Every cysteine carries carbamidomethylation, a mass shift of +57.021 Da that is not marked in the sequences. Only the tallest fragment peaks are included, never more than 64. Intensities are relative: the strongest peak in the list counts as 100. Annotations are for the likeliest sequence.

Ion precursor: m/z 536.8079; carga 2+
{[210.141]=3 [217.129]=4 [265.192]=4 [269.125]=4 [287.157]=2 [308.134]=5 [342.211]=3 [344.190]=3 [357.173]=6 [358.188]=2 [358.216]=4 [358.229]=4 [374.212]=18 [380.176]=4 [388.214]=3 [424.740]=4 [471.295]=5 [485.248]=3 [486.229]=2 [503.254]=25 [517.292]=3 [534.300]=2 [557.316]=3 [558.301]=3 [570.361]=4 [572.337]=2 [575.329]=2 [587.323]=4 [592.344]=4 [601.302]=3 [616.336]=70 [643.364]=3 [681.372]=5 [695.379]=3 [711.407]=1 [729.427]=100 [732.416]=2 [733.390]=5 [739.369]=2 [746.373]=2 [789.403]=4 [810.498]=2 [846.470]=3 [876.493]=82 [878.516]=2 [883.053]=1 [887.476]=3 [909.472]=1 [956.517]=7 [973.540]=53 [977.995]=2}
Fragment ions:
374.212 y3
503.254 y4
616.336 y5
729.427 y6
876.493 y7
973.540 y8
344.190 b3
570.361 b5
485.248 y4-H2O
486.229 y4-NH3
711.407 y6-H2O
956.517 y8-NH3
471.295 internal-PFLL
Likeliest peptide: VPFLLEAQR (99%)
Mods: none
Formula: C50H81N13O13
Theoretical neutral mass: 1071.6077 Da
Precursor error: -6.0 ppm
Intensity explained: 76%
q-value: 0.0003
Protein match: Nuclear pore membrane glycoprotein 210-like (Nup210l, Q9D2F7)
Species: Mus musculus
Residues whose order the peaks leave open: A7-R9

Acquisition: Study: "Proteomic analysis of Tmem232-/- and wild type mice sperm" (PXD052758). The origin of the sample is Mus musculus. The sample: material: sperm from caudal epididymis; time: 8 weeks old; multiplexed genotypes: Tmem232 knockout and wild type. Proteins were proteolysed with trypsin. Mass spectrometer: timsTOF Pro. Peaks come from MaxQuant's processed lists, in which most multiply charged fragments are given as 1+.